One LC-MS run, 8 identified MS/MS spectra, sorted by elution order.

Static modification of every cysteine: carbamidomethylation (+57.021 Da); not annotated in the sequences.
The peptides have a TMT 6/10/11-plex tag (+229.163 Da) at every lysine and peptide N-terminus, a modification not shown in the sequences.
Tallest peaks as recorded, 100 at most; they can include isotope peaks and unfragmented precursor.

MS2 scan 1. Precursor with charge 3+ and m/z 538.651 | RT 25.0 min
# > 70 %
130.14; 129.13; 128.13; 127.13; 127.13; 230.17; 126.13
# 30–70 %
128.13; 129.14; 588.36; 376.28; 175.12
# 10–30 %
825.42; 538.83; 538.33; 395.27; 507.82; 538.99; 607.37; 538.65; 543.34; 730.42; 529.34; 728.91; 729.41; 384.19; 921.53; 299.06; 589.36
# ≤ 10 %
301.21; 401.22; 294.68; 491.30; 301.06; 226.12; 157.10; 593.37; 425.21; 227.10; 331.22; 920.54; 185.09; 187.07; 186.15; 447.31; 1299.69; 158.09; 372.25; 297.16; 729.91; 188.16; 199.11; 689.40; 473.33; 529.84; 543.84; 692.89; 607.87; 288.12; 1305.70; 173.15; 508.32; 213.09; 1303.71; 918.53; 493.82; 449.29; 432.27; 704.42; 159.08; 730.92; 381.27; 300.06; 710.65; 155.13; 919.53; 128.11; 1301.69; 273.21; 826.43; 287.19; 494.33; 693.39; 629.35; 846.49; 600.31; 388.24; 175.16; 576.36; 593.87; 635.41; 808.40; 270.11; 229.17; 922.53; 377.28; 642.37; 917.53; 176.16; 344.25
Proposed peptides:
1. TTKPQAQPER | 0.99
Peak annotations: {"126.13": "tag reporter", "127.13": "tag reporter", "127.13": "tag reporter", "128.13": "tag reporter", "128.13": "tag reporter", "129.13": "tag reporter", "129.14": "tag reporter", "130.14": "tag reporter", "158.09": "y1-NH3", "175.12": "y1", "230.17": "intact tag", "297.16": "PQA internal", "331.22": "b1", "384.19": "y3-NH3", "395.27": "b3++", "401.22": "y3", "425.21": "PQAQ internal", "432.27": "b2", "507.82": "b5++", "508.32": "b5++ 13C", "538.65": "prec+++", "538.99": "prec+++ 13C", "543.34": "b6++", "543.84": "b6++ 13C", "600.31": "y5", "607.37": "b7++", "607.87": "b7++ 13C", "642.37": "y9++", "808.40": "y7-NH3", "825.42": "y7", "826.43": "y7 13C"}

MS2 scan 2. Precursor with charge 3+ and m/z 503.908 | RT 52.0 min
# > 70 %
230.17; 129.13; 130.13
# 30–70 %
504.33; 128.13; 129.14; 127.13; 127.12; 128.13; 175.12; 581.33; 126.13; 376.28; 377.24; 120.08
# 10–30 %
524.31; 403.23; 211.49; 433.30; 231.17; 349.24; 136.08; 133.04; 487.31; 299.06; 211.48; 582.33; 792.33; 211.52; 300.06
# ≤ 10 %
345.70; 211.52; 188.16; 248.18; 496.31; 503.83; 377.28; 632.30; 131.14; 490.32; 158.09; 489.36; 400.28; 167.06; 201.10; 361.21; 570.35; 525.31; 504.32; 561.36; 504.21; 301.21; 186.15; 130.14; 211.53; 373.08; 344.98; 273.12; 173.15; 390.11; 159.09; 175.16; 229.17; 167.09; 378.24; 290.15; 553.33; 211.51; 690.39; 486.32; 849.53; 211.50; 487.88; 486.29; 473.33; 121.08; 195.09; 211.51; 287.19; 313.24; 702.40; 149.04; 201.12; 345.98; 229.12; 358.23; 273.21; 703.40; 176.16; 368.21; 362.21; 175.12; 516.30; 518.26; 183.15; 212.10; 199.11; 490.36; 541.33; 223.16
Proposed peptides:
1. FFGHCNDLDR | 0.99
Peak annotations: {"120.08": "immonium F", "121.08": "immonium F 13C", "126.13": "tag reporter", "127.12": "tag reporter", "127.13": "tag reporter", "128.13": "tag reporter", "128.13": "tag reporter", "129.13": "tag reporter", "129.14": "tag reporter", "130.13": "tag reporter", "130.14": "tag reporter", "131.14": "tag reporter", "133.04": "immonium C(cam)", "158.09": "y1-NH3", "175.12": "y1", "230.17": "intact tag", "231.17": "intact tag 13C", "273.12": "y2-NH3", "290.15": "y2", "349.24": "a1", "377.24": "b1", "378.24": "b1 13C", "390.11": "CND internal", "403.23": "y3", "496.31": "a2", "518.26": "y4", "524.31": "b2", "525.31": "b2 13C", "553.33": "a3", "581.33": "b3", "582.33": "b3 13C", "632.30": "y5", "792.33": "y6"}

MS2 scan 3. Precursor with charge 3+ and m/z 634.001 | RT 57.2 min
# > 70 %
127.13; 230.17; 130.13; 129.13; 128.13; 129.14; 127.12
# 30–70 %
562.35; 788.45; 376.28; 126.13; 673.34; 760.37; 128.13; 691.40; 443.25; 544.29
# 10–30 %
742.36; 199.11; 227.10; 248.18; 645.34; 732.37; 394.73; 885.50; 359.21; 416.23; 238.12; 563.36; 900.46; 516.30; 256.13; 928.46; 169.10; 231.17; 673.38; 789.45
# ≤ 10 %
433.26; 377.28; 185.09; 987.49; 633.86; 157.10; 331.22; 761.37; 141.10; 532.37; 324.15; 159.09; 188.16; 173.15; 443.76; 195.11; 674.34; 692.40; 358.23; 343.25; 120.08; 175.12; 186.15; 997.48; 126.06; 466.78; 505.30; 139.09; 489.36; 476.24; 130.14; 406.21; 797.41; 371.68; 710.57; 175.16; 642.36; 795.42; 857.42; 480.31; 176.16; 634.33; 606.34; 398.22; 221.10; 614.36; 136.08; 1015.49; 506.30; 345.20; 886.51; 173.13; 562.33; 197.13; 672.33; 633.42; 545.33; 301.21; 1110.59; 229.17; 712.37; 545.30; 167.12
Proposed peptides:
1. EGQESPASPPEWK | 0.99
Peak annotations: {"126.13": "tag reporter", "127.12": "tag reporter", "127.13": "tag reporter", "128.13": "tag reporter", "128.13": "tag reporter", "129.13": "tag reporter", "129.14": "tag reporter", "130.13": "tag reporter", "130.14": "tag reporter", "141.10": "PA-CO internal", "157.10": "SP-CO internal", "159.09": "immonium W", "167.12": "PP-CO internal", "169.10": "PA internal", "185.09": "SP internal", "195.11": "PP internal", "199.11": "PE-CO internal", "227.10": "PE internal", "230.17": "intact tag", "231.17": "intact tag 13C", "238.12": "SPA-H2O internal", "256.13": "SPA internal", "324.15": "PPE internal", "331.22": "a1", "359.21": "b1", "376.28": "y1", "377.28": "y1 13C", "394.73": "y4++", "398.22": "b2-H2O", "416.23": "b2", "443.25": "y5++", "443.76": "y5++ 13C", "516.30": "a3", "544.29": "b3", "545.30": "b3 13C", "545.33": "y2-NH3", "562.35": "y2", "563.36": "y2 13C", "645.34": "a4", "673.34": "b4", "673.38": "y3-H2O", "674.34": "b4 13C", "691.40": "y3", "692.40": "y3 13C", "732.37": "a5", "742.36": "b5-H2O", "760.37": "b5", "761.37": "b5 13C", "788.45": "y4", "789.45": "y4 13C", "857.42": "b6", "885.50": "y5", "886.51": "y5 13C", "900.46": "a7", "928.46": "b7", "987.49": "a8", "997.48": "b8-H2O", "1015.49": "b8"}

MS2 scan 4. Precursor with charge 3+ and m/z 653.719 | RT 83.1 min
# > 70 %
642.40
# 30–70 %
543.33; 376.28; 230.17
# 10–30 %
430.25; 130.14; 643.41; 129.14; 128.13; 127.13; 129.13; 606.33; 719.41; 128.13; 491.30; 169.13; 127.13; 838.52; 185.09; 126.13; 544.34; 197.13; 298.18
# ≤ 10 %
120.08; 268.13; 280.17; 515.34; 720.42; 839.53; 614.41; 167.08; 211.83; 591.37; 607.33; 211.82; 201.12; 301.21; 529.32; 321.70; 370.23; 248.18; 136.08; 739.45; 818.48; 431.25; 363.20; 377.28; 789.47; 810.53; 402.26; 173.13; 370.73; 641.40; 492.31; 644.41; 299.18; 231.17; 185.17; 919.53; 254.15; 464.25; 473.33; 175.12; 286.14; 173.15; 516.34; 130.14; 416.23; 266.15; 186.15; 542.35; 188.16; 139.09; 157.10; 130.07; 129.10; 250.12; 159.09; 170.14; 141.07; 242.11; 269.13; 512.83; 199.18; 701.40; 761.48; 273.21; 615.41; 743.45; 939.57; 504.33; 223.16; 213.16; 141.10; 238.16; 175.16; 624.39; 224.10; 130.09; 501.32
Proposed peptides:
1. AEIVPVTTTVLDDK | 0.99
Peak annotations: {"126.13": "tag reporter", "127.13": "tag reporter", "127.13": "tag reporter", "128.13": "tag reporter", "128.13": "tag reporter", "129.13": "tag reporter", "129.14": "tag reporter", "130.14": "tag reporter", "130.14": "tag reporter", "169.13": "VP-CO internal", "170.14": "VP-CO internal 13C", "173.13": "VT-CO internal", "185.17": "IV-CO internal", "197.13": "VP internal", "201.12": "VT internal", "213.16": "IV internal", "230.17": "intact tag", "231.17": "intact tag 13C", "273.21": "a1", "280.17": "PVT-H2O internal", "298.18": "PVT internal", "299.18": "PVT internal 13C", "301.21": "b1", "376.28": "y1", "377.28": "y1 13C", "402.26": "a2", "430.25": "b2", "431.25": "b2 13C", "491.30": "y2", "492.31": "y2 13C", "515.34": "a3", "516.34": "a3 13C", "543.33": "b3", "544.34": "b3 13C", "606.33": "y3", "607.33": "y3 13C", "614.41": "a4", "615.41": "a4 13C", "624.39": "b4-H2O", "642.40": "b4", "643.41": "b4 13C", "644.41": "b4 13C2", "701.40": "y4-H2O", "719.41": "y4", "720.42": "y4 13C", "739.45": "b5", "810.53": "a6", "818.48": "y5", "838.52": "b6", "839.53": "b6 13C", "919.53": "y6", "939.57": "b7"}

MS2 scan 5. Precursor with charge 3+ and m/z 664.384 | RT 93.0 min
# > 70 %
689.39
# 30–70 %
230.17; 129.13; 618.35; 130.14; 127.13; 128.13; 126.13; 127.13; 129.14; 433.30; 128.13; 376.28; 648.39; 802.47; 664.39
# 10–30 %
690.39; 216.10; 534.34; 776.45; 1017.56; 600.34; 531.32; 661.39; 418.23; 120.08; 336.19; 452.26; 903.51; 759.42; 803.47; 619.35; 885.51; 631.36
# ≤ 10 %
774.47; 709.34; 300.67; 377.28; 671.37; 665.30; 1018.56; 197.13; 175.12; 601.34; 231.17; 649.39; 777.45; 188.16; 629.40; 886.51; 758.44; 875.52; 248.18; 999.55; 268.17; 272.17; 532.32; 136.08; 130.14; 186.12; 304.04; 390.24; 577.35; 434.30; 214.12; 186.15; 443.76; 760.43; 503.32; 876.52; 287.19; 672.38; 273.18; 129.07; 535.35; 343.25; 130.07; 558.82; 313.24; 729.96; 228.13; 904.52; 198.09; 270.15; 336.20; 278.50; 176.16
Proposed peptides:
1. GMLSALTNVVQNTGK | 0.99
Peak annotations: {"126.13": "tag reporter", "127.13": "tag reporter", "127.13": "tag reporter", "128.13": "tag reporter", "128.13": "tag reporter", "129.13": "tag reporter", "129.14": "tag reporter", "130.14": "tag reporter", "130.14": "tag reporter", "186.12": "NV-CO internal", "198.09": "TN-H2O internal", "214.12": "NV internal", "216.10": "TN internal", "228.13": "VQ internal", "230.17": "intact tag", "231.17": "intact tag 13C", "287.19": "b1", "376.28": "y1", "377.28": "y1 13C", "390.24": "a2", "418.23": "b2", "433.30": "y2", "434.30": "y2 13C", "503.32": "a3", "531.32": "b3", "532.32": "b3 13C", "534.34": "y3", "535.35": "y3 13C", "600.34": "b4-H2O", "601.34": "b4-H2O 13C", "618.35": "b4", "619.35": "b4 13C", "631.36": "y4-NH3", "648.39": "y4", "649.39": "y4 13C", "661.39": "a5", "671.37": "b5-H2O", "672.38": "b5-H2O 13C", "689.39": "b5", "690.39": "b5 13C", "758.44": "y5-H2O", "759.42": "y5-NH3", "760.43": "y5-NH3 13C", "774.47": "a6", "776.45": "y5", "777.45": "y5 13C", "802.47": "b6", "803.47": "b6 13C", "875.52": "y6", "876.52": "y6 13C", "885.51": "b7-H2O", "886.51": "b7-H2O 13C", "903.51": "b7", "904.52": "b7 13C", "999.55": "b8-H2O", "1017.56": "b8", "1018.56": "b8 13C"}

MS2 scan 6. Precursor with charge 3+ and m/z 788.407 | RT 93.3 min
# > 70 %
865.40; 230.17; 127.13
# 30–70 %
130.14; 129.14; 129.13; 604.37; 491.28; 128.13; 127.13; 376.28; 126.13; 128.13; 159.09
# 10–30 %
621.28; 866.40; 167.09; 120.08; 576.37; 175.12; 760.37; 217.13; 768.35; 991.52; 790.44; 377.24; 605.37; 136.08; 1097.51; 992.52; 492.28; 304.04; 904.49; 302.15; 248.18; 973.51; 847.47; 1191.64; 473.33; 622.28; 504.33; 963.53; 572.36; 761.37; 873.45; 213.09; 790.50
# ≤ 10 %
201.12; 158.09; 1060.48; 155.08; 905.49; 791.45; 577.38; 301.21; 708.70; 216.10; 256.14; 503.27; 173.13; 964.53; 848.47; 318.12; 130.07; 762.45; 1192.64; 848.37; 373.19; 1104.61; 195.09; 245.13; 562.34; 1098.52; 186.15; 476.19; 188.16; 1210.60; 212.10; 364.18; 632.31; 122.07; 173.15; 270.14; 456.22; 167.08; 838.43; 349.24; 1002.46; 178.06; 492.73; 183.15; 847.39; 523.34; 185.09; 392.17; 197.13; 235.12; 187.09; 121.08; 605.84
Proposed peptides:
1. FNIWGGSLSLGHPFGATGCR | 0.90
Peak annotations: {"120.08": "immonium F", "121.08": "immonium F 13C", "126.13": "tag reporter", "127.13": "tag reporter", "127.13": "tag reporter", "128.13": "tag reporter", "128.13": "tag reporter", "129.13": "tag reporter", "129.14": "tag reporter", "130.14": "tag reporter", "158.09": "y1-NH3", "159.09": "immonium W", "167.09": "GH-CO internal", "173.13": "SL-CO internal", "175.12": "y1", "195.09": "GH internal", "201.12": "SL internal", "217.13": "PF-CO internal", "230.17": "intact tag", "235.12": "HP internal", "245.13": "PF internal", "302.15": "PFG internal", "318.12": "y2-NH3", "349.24": "a1", "373.19": "PFGA internal", "377.24": "b1", "392.17": "y3", "476.19": "y4-NH3", "491.28": "b2", "492.28": "b2 13C", "492.73": "y9-H2O++", "576.37": "a3", "577.38": "a3 13C", "604.37": "b3", "605.37": "b3 13C", "621.28": "y6", "622.28": "y6 13C", "762.45": "a4", "768.35": "y7", "790.44": "b4", "791.45": "b4 13C", "847.39": "y8-H2O", "847.47": "b5", "848.37": "y8-NH3", "848.47": "b5 13C", "865.40": "y8", "866.40": "y8 13C", "904.49": "b6", "905.49": "b6 13C", "963.53": "a7", "964.53": "a7 13C", "973.51": "b7-H2O", "991.52": "b7", "992.52": "b7 13C", "1002.46": "y9", "1104.61": "b8", "1191.64": "b9", "1192.64": "b9 13C"}

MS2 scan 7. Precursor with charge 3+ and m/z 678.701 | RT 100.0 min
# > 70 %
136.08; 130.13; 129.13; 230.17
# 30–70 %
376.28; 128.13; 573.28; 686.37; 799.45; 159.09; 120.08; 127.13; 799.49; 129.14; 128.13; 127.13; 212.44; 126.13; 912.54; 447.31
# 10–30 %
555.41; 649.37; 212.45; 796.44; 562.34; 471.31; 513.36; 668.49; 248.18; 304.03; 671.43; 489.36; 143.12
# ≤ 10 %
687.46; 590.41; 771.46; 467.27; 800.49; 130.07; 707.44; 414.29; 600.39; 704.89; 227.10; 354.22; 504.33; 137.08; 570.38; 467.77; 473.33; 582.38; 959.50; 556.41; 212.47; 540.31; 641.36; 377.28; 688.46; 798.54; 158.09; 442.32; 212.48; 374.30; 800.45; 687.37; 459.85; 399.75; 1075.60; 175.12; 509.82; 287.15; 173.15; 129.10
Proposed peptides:
1. NNDLILYYFSDAK | 0.99
Peak annotations: {"120.08": "immonium F", "126.13": "tag reporter", "127.13": "tag reporter", "127.13": "tag reporter", "128.13": "tag reporter", "128.13": "tag reporter", "129.13": "tag reporter", "129.14": "tag reporter", "130.13": "tag reporter", "136.08": "immonium Y", "137.08": "immonium Y 13C", "230.17": "intact tag", "376.28": "y1", "377.28": "y1 13C", "447.31": "y2", "562.34": "y3", "573.28": "b3", "649.37": "y4", "686.37": "b4", "687.37": "b4 13C", "771.46": "a5", "796.44": "y5", "799.45": "b5", "800.45": "b5 13C", "912.54": "b6", "959.50": "y6", "1075.60": "b7"}

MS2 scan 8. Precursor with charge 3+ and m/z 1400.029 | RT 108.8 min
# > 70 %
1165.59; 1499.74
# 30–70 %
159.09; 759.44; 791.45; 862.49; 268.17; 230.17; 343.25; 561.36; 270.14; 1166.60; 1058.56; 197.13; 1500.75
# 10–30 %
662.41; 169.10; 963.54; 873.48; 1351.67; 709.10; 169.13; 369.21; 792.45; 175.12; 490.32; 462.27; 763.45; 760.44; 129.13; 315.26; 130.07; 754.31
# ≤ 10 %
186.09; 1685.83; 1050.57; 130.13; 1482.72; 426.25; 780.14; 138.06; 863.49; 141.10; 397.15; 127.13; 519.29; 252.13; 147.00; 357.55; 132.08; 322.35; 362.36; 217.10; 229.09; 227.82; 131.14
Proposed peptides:
1. LFATEATSDWLNANNVPATPVAWPSQEGQNPSLSSIR | 0.90
Peak annotations: {"127.13": "tag reporter", "129.13": "tag reporter", "130.13": "tag reporter", "131.14": "tag reporter", "141.10": "PA-CO internal", "159.09": "immonium W", "169.10": "PA internal", "169.13": "VP-CO internal", "175.12": "y1", "186.09": "NA internal", "197.13": "VP internal", "229.09": "NN internal", "230.17": "intact tag", "252.13": "PAT-H2O internal", "268.17": "VPA internal", "270.14": "PAT internal", "315.26": "a1", "343.25": "b1", "369.21": "VPAT internal", "462.27": "y4", "490.32": "b2", "561.36": "b3", "662.41": "b4", "759.44": "y7", "760.44": "y7 13C", "763.45": "a5", "791.45": "b5", "792.45": "b5 13C", "862.49": "b6", "863.49": "b6 13C", "873.48": "y8", "963.54": "b7", "1050.57": "b8", "1058.56": "y10", "1165.59": "b9", "1166.60": "b9 13C", "1351.67": "b10", "1482.72": "y14-NH3", "1499.74": "y14", "1500.75": "y14 13C", "1685.83": "y15"}

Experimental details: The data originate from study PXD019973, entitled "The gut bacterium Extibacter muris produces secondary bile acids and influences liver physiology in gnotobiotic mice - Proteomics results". The biological source of the sample is Mus musculus. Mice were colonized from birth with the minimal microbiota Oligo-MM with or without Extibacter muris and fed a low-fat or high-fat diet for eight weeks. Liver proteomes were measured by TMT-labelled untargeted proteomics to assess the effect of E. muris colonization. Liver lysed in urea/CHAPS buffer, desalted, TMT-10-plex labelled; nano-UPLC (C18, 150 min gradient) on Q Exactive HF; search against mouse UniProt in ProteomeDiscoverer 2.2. The sample: material: liver. Enzyme: trypsin. Instrument | Q Exactive HF.